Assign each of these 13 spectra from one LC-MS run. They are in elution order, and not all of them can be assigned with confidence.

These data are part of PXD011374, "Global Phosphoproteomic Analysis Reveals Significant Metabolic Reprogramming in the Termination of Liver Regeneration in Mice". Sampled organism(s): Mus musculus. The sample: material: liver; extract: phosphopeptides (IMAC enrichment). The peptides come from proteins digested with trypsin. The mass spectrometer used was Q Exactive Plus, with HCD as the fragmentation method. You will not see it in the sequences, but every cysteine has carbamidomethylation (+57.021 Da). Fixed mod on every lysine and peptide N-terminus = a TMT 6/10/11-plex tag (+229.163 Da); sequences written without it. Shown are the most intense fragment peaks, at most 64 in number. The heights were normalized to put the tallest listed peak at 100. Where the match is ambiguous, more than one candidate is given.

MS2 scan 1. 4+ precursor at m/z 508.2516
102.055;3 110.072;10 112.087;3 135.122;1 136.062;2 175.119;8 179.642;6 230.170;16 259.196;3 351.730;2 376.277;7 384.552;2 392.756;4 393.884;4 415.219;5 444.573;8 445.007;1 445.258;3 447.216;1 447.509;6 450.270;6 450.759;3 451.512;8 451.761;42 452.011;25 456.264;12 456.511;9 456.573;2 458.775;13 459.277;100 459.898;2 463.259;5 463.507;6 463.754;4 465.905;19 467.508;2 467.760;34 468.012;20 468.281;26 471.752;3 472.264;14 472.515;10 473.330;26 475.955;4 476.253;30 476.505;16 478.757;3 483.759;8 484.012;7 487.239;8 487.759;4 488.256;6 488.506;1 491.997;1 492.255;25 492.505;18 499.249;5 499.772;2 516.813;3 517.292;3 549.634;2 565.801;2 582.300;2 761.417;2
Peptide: RM[+15.9949]SSEGPPRM[+15.9949]S[+79.9663]PK - leaning or RM[+15.9949]SS[+79.9663]EGPPRM[+15.9949]SPK - doubtful or RM[+15.9949]S[+79.9663]SEGPPRM[+15.9949]SPK - doubtful
These differ only in where the modification sits.
From protein: Ataxin-2 (Atxn2, O70305)
Species: Mus musculus
Measured neutral mass: 2028.977 Da
Fragment ions, taking the likeliest candidate: 376.277 y1, 473.330 y2, 447.216 b6^2, 415.219 b9^3, 487.239 b7-NH3^2, 483.759 p-H3PO4^4, 492.255 p-CH4SO^4, 102.055 E immonium, 112.087 R-NH3 immonium, 230.170 tag ion, 484.012 p-H3PO4^4 13C, 492.505 p-CH4SO^4 13C

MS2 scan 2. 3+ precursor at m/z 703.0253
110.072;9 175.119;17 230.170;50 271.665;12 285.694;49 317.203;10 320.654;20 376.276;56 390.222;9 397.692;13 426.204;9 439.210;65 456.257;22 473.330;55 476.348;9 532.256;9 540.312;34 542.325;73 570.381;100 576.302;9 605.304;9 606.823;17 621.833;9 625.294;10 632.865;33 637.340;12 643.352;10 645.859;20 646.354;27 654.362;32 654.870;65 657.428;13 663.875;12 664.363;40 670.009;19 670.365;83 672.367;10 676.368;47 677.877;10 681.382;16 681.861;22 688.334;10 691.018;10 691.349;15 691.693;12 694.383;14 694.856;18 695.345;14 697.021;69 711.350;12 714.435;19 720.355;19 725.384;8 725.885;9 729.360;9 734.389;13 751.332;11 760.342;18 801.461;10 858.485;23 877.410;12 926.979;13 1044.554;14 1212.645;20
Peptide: SRS[+79.9663]PGTPAGEGSGSPPK - confident
Theoretical neutral mass: 2106.0512 Da
Cleavages seen: 11 of 16
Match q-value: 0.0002
From protein: Alpha-adducin (Add1, Q9QYC0)
Species: Mus musculus
Measured neutral mass: 2106.054 Da
Fragment ions: 376.276 y1, 473.330 y2, 570.381 y3, 285.694 y3^2, 714.435 y5, 801.461 y6, 858.485 y7, 1044.554 y9, 1212.645 y11, 606.823 y11^2, 734.389 y14^2, 317.203 b1, 320.654 b3^2, 397.692 b5^2, 532.256 b8^2, 625.294 b10^2, 725.384 y14-H2O^2, 542.325 b3-H3PO4, 271.665 b3-H3PO4^2, 877.410 b6-H2O, 439.210 b6-H2O^2, 576.302 b10-H3PO4^2, 720.355 b14-H3PO4^2, 760.342 b14-H2O^2, 670.365 p-H3PO4^3, 697.021 p-H2O^3, 230.170 tag ion, 725.885 y14-H2O^2 13C

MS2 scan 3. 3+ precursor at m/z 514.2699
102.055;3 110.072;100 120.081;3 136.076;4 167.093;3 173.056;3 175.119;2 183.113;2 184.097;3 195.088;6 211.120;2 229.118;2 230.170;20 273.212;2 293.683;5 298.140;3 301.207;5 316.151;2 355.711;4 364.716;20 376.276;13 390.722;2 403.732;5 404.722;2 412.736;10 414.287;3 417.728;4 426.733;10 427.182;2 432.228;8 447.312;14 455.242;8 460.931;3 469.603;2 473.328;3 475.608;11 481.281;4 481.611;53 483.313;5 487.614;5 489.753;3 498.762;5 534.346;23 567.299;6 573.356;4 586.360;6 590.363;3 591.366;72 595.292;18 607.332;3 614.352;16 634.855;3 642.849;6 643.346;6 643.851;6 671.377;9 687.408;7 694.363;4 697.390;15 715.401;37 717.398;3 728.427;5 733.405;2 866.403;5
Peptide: ALS[+79.9663]MTHGSAK - confident
Theoretical neutral mass: 1539.7886 Da
Cleavages seen: 7 of 9
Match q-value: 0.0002
From protein: Sodium-dependent phosphate transporter 2 (Slc20a2, Q80UP8)
Species: Mus musculus
Measured neutral mass: 1539.788 Da
Fragment ions: 376.276 y1, 447.312 y2, 534.346 y3, 591.366 y4, 728.427 y5, 364.716 y5^2, 301.207 b1, 414.287 b2, 573.356 y4-H2O, 355.711 y5-H2O^2, 483.313 b3-H3PO4, 614.352 b4-H3PO4, 715.401 b5-H3PO4, 426.733 b6-H3PO4^2, 455.242 b7-H3PO4^2, 498.762 b8-H3PO4^2, 273.212 a1, 481.611 p-H3PO4^3, 167.093 internal-HG-CO, 195.088 internal-HG, 110.072 H immonium, 230.170 tag ion

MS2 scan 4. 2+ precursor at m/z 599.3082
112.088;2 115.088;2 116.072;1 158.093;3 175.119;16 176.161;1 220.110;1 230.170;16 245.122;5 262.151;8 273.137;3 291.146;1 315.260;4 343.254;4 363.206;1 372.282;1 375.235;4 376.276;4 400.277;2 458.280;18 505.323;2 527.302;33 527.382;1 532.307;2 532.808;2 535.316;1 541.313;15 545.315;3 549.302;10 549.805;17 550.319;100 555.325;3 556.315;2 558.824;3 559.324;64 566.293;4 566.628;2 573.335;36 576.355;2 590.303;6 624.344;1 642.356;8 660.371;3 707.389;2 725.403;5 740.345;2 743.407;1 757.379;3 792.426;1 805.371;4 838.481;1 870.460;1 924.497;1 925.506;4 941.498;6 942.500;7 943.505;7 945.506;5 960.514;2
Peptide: LDS[+79.9663]PTLSR - confident
Theoretical neutral mass: 1196.6005 Da
Cleavages seen: 6 of 7
From protein: Sodium/hydrogen exchanger 1 (Slc9a1, Q61165)
Species: Mus musculus
Measured neutral mass: 1196.602 Da
Fragment ions: 175.119 y1, 262.151 y2, 375.235 y3, 573.335 y5, 343.254 b1, 458.280 b2, 158.093 y1-NH3, 245.122 y2-NH3, 555.325 y5-H2O, 642.356 y6-H3PO4, 757.379 y7-H3PO4, 527.302 b3-H3PO4, 725.403 b5-H3PO4, 805.371 b5-H2O, 838.481 b6-H3PO4, 315.260 a1, 550.319 p-H3PO4^2, 590.303 p-H2O^2, 112.088 R-NH3 immonium, 230.170 tag ion

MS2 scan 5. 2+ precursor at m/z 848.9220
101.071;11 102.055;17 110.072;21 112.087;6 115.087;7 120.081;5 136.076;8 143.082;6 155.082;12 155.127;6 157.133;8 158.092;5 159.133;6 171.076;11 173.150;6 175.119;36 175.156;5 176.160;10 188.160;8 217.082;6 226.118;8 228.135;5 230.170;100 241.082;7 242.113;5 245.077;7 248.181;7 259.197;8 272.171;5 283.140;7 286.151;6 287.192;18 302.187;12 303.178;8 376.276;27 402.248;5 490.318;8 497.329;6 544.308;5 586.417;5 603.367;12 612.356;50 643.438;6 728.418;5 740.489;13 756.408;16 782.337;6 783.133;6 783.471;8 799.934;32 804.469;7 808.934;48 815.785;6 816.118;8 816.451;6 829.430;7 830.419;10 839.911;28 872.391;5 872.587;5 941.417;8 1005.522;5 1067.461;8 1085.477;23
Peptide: GPLDGSPY[+79.9663]AQVQR - fairly confident
Theoretical neutral mass: 1695.8184 Da
Cleavages seen: 7 of 12
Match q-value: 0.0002
From protein: Tensin-2 (Tns2, Q8CGB6)
Species: Mus musculus
Measured neutral mass: 1695.829 Da
Fragment ions: 175.119 y1, 303.178 y2, 402.248 y3, 941.417 y7, 1085.477 y9, 287.192 b1, 497.329 b3, 612.356 b4, 756.408 b6, 158.092 y1-NH3, 286.151 y2-NH3, 1067.461 y9-H2O, 259.197 a1, 728.418 a6, 799.934 p-H3PO4^2, 839.911 p-H2O^2, 242.113 internal-GSP, 101.071 Q immonium, 112.087 R-NH3 immonium, 136.076 Y immonium, 230.170 tag ion

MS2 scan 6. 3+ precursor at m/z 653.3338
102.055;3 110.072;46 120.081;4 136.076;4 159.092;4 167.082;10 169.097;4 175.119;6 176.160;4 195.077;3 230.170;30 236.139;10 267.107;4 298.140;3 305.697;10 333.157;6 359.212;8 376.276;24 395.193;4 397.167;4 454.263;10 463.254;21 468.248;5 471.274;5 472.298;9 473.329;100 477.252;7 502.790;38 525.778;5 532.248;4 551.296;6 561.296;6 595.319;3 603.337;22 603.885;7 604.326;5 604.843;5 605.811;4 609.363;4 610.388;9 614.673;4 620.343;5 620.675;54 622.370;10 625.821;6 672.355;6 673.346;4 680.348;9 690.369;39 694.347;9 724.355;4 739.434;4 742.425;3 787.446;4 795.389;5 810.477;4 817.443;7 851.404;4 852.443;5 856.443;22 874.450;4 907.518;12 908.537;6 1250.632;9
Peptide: ELMSPS[+79.9663]PPAEHPK - confident
Theoretical neutral mass: 1956.9786 Da
Cleavages seen: 10 of 12
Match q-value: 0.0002
From protein: Proline and serine-rich protein 2 (Proser2, Q8C5R2)
Species: Mus musculus
Measured neutral mass: 1956.980 Da
Fragment ions: 376.276 y1, 473.329 y2, 610.388 y3, 305.697 y3^2, 739.434 y4, 907.518 y6, 454.263 y6^2, 502.790 y7^2, 359.212 b1, 472.298 b2, 603.337 b3, 690.369 b4, 672.355 b4-H2O, 856.443 b6-H3PO4, 1250.632 b10-H3PO4, 694.347 b11-H3PO4^2, 620.675 p-H3PO4^3, 169.097 internal-PA, 267.107 internal-EH, 298.140 internal-PAE, 395.193 internal-PPAE, 532.248 internal-PPAEH, 102.055 E immonium, 110.072 H immonium, 230.170 tag ion

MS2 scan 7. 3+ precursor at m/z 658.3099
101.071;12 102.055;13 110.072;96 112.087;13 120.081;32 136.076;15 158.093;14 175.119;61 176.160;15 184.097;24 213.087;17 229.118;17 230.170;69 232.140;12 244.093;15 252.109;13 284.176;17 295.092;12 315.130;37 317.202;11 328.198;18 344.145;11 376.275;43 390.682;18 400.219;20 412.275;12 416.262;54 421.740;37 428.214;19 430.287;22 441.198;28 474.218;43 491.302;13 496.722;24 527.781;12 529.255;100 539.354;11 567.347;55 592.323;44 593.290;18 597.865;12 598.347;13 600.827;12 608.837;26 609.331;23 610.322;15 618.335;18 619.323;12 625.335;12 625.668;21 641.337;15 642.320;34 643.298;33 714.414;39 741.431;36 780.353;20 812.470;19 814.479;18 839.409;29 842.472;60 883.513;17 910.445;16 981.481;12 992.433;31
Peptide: SLT[+79.9663]LDAAPDHNPPCR - confident
Theoretical neutral mass: 1971.9077 Da
Cleavages seen: 9 of 14
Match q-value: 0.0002
From protein: Next to BRCA1 gene 1 protein (Nbr1, P97432)
Species: Mus musculus
Measured neutral mass: 1971.908 Da
Fragment ions: 175.119 y1, 529.255 y4, 643.298 y5, 780.353 y6, 390.682 y6^2, 992.433 y8, 496.722 y8^2, 317.202 b1, 430.287 b2, 839.409 b5, 910.445 b6, 981.481 b7, 158.093 y1-NH3, 412.275 b2-H2O, 593.290 b3-H2O, 741.431 b5-H3PO4, 812.470 b6-H3PO4, 883.513 b7-H3PO4, 110.072 H immonium, 112.087 R-NH3 immonium, 230.170 tag ion

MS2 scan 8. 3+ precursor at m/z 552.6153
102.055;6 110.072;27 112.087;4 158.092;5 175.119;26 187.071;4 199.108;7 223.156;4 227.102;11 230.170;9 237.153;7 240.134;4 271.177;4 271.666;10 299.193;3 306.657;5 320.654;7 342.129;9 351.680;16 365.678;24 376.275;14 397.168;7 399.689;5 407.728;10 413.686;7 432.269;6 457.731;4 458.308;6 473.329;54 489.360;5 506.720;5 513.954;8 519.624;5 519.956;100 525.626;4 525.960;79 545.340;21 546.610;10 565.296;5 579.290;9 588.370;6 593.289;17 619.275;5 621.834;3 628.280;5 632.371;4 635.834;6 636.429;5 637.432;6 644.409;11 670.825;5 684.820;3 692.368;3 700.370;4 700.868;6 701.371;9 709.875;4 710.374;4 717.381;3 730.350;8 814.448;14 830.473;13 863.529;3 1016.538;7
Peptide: S[+79.9663]RSGEGEVSGLLR - tentative or SRS[+79.9663]GEGEVSGLLR - tentative
These differ only in where the modification sits.
From protein: Transcription intermediary factor 1-beta (Trim28, Q62318)
Species: Mus musculus
Measured neutral mass: 1654.824 Da
Fragment ions, taking the likeliest candidate: 175.119 y1, 458.308 y4, 545.340 y5, 644.409 y6, 830.473 y8, 1016.538 y10, 397.168 b1, 320.654 b3^2, 413.686 b5^2, 506.720 b7^2, 628.280 b10^2, 684.820 b11^2, 158.092 y1-NH3, 271.177 y2-NH3, 271.666 b3-H3PO4^2, 457.731 b7-H3PO4^2, 579.290 b10-H3PO4^2, 619.275 b10-H2O^2, 635.834 b11-H3PO4^2, 692.368 b12-H3PO4^2, 519.956 p-H3PO4^3, 546.610 p-H2O^3, 102.055 E immonium, 112.087 R-NH3 immonium, 230.170 tag ion

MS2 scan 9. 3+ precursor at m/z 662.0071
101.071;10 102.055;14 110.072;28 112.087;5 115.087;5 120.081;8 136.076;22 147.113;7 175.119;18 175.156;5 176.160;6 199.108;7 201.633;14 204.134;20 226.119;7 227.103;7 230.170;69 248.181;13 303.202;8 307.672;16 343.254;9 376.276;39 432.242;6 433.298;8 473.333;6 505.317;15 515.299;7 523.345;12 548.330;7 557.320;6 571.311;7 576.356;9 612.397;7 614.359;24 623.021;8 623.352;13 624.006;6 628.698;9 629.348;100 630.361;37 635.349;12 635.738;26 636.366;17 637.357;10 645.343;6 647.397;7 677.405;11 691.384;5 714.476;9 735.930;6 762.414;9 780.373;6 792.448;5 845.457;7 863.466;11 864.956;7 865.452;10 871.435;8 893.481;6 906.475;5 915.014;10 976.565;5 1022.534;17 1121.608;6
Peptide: LSSSSATLLNS[+79.9663]PDRAR - confident
Theoretical neutral mass: 1982.9989 Da
Cleavages seen: 7 of 15
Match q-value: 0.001
From protein: Ensconsin (Map7, O88735)
Species: Mus musculus
Measured neutral mass: 1982.999 Da
Fragment ions: 175.119 y1, 201.633 y3^2, 307.672 y5^2, 343.254 b1, 691.384 b5, 762.414 b6, 863.466 b7, 845.457 b7-H2O, 629.348 p-H3PO4^3, 112.087 R-NH3 immonium, 230.170 tag ion

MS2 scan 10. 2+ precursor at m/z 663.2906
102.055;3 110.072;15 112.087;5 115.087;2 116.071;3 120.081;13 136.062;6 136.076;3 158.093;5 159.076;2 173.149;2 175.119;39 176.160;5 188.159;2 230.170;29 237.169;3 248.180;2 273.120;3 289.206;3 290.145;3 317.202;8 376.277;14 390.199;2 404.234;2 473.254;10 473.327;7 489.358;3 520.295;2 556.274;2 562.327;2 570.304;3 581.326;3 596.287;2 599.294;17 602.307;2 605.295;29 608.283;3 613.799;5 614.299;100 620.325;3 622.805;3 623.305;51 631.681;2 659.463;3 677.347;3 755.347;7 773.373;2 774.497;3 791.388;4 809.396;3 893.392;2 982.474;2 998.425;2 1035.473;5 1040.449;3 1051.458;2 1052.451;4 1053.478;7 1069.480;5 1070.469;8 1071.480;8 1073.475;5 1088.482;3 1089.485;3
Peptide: SSS[+79.9663]FGNFDR - fairly confident
Theoretical neutral mass: 1324.5652 Da
Cleavages seen: 6 of 8
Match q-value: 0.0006
Measured neutral mass: 1324.567 Da
Fragment ions: 175.119 y1, 290.145 y2, 608.283 y5, 755.347 y6, 317.202 b1, 404.234 b2, 158.093 y1-NH3, 273.120 y2-NH3, 473.254 b3-H3PO4, 620.325 b4-H3PO4, 677.347 b5-H3PO4, 791.388 b6-H3PO4, 1053.478 b8-H3PO4, 289.206 a1, 614.299 p-H3PO4^2, 112.087 R-NH3 immonium, 120.081 F immonium, 230.170 tag ion

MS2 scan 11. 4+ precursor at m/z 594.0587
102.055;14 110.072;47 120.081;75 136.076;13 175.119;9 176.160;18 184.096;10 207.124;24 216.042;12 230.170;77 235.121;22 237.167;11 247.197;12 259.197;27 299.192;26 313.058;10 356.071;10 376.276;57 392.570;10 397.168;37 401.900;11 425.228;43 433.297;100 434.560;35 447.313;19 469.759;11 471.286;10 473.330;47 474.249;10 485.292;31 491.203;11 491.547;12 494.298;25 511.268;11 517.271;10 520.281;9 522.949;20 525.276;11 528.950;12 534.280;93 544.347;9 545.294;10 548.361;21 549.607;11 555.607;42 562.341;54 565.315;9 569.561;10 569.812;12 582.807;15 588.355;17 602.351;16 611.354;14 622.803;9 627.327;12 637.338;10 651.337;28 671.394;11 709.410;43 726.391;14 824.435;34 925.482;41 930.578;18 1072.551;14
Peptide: S[+79.9663]PSKEPHFTDFEGK - confident
Theoretical neutral mass: 2372.2022 Da
Cleavages seen: 11 of 13
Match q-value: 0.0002
From protein: Sodium-coupled neutral amino acid transporter 3 (Slc38a3, Q9DCP2)
Species: Mus musculus
Measured neutral mass: 2372.206 Da
Fragment ions: 376.276 y1, 433.297 y2, 562.341 y3, 709.410 y4, 824.435 y5, 925.482 y6, 1072.551 y7, 397.168 b1, 469.759 b4^2, 534.280 b5^2, 582.807 b6^2, 651.337 b7^2, 434.560 b7^3, 517.271 b9^3, 555.607 b10^3, 485.292 b5-H3PO4^2, 525.276 b5-H2O^2, 602.351 b7-H3PO4^2, 569.561 p-H3PO4^4, 207.124 internal-PH-CO, 235.121 internal-PH, 671.394 internal-PSKE, 102.055 E immonium, 110.072 H immonium, 120.081 F immonium, 230.170 tag ion, 569.812 p-H3PO4^4 13C

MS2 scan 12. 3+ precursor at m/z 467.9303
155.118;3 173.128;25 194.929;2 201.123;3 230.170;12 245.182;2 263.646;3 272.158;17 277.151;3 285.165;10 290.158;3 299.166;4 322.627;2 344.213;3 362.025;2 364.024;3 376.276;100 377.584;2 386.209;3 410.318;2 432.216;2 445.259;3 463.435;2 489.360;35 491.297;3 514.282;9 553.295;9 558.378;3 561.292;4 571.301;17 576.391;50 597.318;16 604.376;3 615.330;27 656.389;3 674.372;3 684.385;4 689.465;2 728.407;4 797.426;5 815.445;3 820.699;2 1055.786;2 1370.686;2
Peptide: NTS[+79.9663]TLSLK - fairly confident or NTST[+79.9663]LSLK - doubtful
These differ only in where the modification sits.
Theoretical neutral mass: 1400.7682 Da
Cleavages seen: 6 of 7
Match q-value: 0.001
From protein: TLC domain-containing protein 2 (Tlcd2, Q8VC26)
Species: Mus musculus
Measured neutral mass: 1400.769 Da
Fragment ions, taking the likeliest candidate: 376.276 y1, 489.360 y2, 245.182 y2^2, 576.391 y3, 689.465 y4, 344.213 b1, 445.259 b2, 558.378 y3-H2O, 514.282 b3-H3PO4, 615.330 b4-H3PO4, 728.407 b5-H3PO4, 815.445 b6-H3PO4, 173.128 internal-LS-CO, 201.123 internal-LS, 230.170 tag ion

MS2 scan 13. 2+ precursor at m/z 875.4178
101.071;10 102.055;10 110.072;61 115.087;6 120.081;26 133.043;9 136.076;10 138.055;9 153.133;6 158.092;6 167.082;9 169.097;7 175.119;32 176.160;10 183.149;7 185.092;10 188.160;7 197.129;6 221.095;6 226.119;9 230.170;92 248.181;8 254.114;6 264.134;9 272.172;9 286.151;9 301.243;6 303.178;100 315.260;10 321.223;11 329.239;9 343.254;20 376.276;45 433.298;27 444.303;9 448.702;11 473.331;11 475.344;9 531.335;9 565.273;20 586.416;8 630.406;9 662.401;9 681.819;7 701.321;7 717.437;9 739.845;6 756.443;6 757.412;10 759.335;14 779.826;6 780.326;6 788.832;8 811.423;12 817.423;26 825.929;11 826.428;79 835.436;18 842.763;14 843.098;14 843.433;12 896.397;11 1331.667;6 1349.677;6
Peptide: LTSVSS[+79.9663]SVDFDQR - tentative or LTSVSSS[+79.9663]VDFDQR - doubtful or LTSVS[+79.9663]SSVDFDQR - doubtful
These differ only in where the modification sits.
From protein: Mechanosensitive cation channel TMEM63B (Tmem63b, Q3TWI9)
Species: Mus musculus
Measured neutral mass: 1748.821 Da
Fragment ions, taking the likeliest candidate: 175.119 y1, 303.178 y2, 565.273 y4, 343.254 b1, 444.303 b2, 531.335 b3, 630.406 b4, 717.437 b5, 158.092 y1-NH3, 286.151 y2-NH3, 1349.677 b11-H3PO4, 315.260 a1, 826.428 p-H3PO4^2, 101.071 Q immonium, 120.081 F immonium, 230.170 tag ion